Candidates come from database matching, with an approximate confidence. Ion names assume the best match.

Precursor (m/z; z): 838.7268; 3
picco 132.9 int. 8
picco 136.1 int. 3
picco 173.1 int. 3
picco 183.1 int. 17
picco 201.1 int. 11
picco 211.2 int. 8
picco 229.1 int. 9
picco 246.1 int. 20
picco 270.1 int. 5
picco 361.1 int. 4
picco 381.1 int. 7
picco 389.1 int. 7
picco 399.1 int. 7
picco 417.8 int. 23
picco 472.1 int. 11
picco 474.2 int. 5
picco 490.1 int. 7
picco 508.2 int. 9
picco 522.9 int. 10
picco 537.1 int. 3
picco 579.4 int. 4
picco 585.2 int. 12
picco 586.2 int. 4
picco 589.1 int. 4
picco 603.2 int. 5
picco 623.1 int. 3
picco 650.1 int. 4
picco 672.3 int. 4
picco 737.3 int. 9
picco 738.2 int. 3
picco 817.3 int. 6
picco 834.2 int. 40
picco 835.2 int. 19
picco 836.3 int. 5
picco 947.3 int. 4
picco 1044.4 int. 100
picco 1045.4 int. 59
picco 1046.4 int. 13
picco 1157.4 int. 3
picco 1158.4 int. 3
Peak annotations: 246.1: y2+ +AR | 508.2: y4+ +FD | 623.1: y5+ +D | 737.3: y6+ +N | 834.2: y7+ +P | 417.8: y7++ | 474.2: y8++ +L | 1044.4: y9+ +P | 522.9: y9++ | 229.1: b2+ +DL | 389.1: b3+ +C(cam) | 490.1: b4+ +T | 603.2: b5+ +I | 1157.4: b10+ | 817.3: y7-NH3+ | 211.2: b2-H2O+ | 472.1: b4-H2O+ | 585.2: b5-H2O+ | 672.3: b6-H2O+ | 201.1: a2+ | 136.1: Imm-Y | 586.2: b5-H2O+ iso1 | 738.2: y6+ iso1 | 835.2: y7+ iso1 | 1045.4: y9+ iso1
Candidates, best first:
1. DLC(cam)TISYGC(cam)SLSIPLPNDFDAR (99%)
Formula: C108H168N28O37S2
Mass error: +0.8 ppm
Intensity explained: 81%
Cleavages seen: 12 of 21
Organism: Drosophila melanogaster
Residues whose order the peaks leave open: D1-L2, S6-S10, L11-I13, F19-D20, A21-R22

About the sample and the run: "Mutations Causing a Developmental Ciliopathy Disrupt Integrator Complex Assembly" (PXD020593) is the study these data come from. The study covers Drosophila melanogaster and Homo sapiens. Proteins were digested with trypsin. Instrument used: Orbitrap Fusion. Expect fragment mass errors of up to 0.5 m/z.